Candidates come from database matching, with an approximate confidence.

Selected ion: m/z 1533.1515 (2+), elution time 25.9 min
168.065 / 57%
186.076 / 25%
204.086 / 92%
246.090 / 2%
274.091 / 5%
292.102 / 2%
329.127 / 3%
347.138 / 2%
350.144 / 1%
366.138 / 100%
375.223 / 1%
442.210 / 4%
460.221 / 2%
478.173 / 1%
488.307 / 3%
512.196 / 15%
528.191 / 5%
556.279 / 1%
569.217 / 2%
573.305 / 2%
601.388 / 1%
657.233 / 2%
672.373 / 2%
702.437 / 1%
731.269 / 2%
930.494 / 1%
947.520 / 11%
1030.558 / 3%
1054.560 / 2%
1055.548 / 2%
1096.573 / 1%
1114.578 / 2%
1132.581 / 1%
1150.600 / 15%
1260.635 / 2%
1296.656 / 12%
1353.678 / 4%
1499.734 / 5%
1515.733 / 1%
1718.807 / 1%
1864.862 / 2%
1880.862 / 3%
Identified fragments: 375.223 = y3, 488.307 = y4, 601.388 = y5, 702.437 = y6, 246.090 = b2, 347.138 = b3, 460.221 = b4, 573.305 = b5, 672.373 = b6, 329.127 = b3-H2O, 442.210 = b4-H2O, 556.279 = b5-NH3, 168.065 = ox HexNAc-2H2O, 186.076 = ox HexNAc-H2O, 204.086 = ox HexNAc, 366.138 = ox HexHexNAc, 512.196 = ox HexHexNAcFuc, 528.191 = ox Hex2HexNAc, 947.520 = Y0, 1150.600 = Y1, 1296.656 = Y1+Fuc, 1353.678 = Y2, 1499.734 = Y2+Fuc, 1515.733 = Y3
Best candidate: NMTLLVEK with an N-glycan of about 2118 Da, composition not settled 0.90
Precursor neutral mass: 3064.288 Da

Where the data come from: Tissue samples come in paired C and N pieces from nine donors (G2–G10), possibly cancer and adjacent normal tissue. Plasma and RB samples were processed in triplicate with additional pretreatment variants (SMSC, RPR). The sample was digested using trypsin. The fragments were produced by HCD.